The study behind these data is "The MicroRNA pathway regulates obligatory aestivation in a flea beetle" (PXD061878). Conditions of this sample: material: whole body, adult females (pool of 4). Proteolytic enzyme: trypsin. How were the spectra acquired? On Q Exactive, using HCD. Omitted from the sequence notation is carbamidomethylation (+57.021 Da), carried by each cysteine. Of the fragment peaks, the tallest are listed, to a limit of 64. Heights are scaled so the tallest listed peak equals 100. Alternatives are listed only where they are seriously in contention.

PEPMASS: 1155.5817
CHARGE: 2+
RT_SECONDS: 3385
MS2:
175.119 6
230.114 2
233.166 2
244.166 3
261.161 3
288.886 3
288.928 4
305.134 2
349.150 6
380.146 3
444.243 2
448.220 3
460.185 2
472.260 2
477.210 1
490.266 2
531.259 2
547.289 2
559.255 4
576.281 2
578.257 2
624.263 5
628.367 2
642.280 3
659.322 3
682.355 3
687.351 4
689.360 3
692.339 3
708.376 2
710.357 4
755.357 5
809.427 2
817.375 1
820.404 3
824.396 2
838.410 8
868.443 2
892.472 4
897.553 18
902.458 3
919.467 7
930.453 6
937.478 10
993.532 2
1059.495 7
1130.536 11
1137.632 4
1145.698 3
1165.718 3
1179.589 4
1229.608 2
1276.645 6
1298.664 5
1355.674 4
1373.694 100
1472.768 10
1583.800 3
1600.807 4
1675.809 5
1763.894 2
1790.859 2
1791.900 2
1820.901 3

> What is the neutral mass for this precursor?
By the relation M = (m/z − 1.00728) × 2, M is 2309.149 Da.

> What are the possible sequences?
{"LFTQGYQVPPGETYTAIEAPK": 0.99}

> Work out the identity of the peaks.
230.114 internal TQ; 233.166 a2; 244.166 y2; 261.161 b2; 349.150 internal QGY; 444.243 y4; 448.220 internal GYQV; 472.260 b4-18; 477.210 internal QGYQ; 490.266 b4; 547.289 b5; 628.367 y6; 682.355 a6; 687.351 y13(2+); 692.339 b6-18; 710.357 b6; 820.404 b7-18; 838.410 b7; 892.472 y8; 902.458 y17-17(2+); 919.467 b8-18; 937.478 b8; 993.532 y9; 1179.589 y11; 1276.645 y12; 1355.674 y13-18; 1373.694 y13; 1472.768 y14; 1583.800 y15-17; 1600.807 y15; 1763.894 y16; 1820.901 y17

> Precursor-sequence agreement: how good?
The theoretical m/z is 1155.5863, which gives an error of -3.9 ppm.

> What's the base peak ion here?
The identity of the m/z 1373.694 peak is y13: the last 13 residues (PPGETYTAIEAPK), charge 1+.